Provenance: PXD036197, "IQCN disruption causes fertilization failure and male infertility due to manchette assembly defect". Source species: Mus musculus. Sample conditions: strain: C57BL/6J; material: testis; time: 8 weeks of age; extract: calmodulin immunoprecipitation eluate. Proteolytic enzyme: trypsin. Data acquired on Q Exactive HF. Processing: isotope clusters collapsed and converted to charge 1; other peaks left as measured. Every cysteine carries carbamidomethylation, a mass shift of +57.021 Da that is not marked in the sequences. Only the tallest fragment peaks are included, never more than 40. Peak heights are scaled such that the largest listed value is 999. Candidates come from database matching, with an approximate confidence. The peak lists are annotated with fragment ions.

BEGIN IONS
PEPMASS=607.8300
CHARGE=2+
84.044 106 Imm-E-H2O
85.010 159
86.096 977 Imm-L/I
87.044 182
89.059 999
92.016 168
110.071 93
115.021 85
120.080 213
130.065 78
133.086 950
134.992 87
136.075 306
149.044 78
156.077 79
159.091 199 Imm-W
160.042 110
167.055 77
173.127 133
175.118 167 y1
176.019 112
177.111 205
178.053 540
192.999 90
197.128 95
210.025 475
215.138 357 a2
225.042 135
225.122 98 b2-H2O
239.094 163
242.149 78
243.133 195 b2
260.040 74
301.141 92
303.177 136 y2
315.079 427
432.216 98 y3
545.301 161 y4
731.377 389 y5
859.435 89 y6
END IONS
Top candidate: ELLQWLEQR (99%)
Modifications: none
Calculated mass: 1213.6455 Da
Explained intensity: 32%
Cleavages seen: 7 of 8
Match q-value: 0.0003
Source protein: Insulin-like 3 (Insl3, O09107)
Organism: Mus musculus